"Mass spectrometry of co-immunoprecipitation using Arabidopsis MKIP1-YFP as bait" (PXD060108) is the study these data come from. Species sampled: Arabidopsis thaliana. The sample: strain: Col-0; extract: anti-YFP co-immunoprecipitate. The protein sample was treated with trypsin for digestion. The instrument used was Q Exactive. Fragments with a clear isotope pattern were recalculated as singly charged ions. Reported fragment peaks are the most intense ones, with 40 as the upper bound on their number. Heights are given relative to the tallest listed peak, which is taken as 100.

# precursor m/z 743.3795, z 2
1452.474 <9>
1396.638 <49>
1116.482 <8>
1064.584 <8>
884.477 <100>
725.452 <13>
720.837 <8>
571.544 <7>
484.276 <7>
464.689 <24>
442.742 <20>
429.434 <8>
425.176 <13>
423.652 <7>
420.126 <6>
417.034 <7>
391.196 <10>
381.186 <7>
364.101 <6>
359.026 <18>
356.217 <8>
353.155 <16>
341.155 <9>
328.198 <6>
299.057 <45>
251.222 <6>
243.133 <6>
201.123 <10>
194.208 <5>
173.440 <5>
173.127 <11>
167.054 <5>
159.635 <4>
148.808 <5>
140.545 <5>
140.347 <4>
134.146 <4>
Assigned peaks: y3 = 391.196; y8 = 884.477; y8++ = 442.742; b2 = 201.123; a2 = 173.127; internal PVSLS = 484.276
Peptide: SIANSEPPVSLSER, 0.60